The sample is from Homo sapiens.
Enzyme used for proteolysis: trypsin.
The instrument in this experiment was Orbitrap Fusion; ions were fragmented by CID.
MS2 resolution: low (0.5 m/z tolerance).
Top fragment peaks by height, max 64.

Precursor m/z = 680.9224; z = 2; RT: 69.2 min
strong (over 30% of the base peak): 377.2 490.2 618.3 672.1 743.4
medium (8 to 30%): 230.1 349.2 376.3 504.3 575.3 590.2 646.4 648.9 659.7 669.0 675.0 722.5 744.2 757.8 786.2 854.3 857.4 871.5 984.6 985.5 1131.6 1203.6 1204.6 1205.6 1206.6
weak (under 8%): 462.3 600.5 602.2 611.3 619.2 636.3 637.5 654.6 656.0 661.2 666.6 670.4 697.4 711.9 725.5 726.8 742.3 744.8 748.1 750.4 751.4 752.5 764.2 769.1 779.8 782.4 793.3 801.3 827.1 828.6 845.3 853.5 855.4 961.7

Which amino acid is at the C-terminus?
Lysine, symbol K.

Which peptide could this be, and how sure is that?
#1 (+229.16)-FIQPAAQK(+229.16), firm, 99%

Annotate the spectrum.
- y5+, 743.4
- b3+, 618.3
- b2+, 490.2
- b1+, 377.2
- parent-H2O++, 672.1
- y7+, 984.6
- y6+, 871.5
- y1+, 376.3
- b6+, 857.4
- y2+, 504.3
- y4+, 646.4
- y3+, 575.3
- a3+, 590.2
- a1+, 349.2
- y5-H2O+, 725.5
- a2+, 462.3
- b3+ isotope, 619.2
- y6-H2O+, 853.5
- b4-H2O+, 697.4

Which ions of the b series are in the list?
b1, b2, b3 and b6.

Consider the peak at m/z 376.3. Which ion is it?
The ion at m/z 376.3 is y1+, corresponding to the last residue (K), charge 1+.

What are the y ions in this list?
y1, y2, y3, y4, y5, y6 and y7.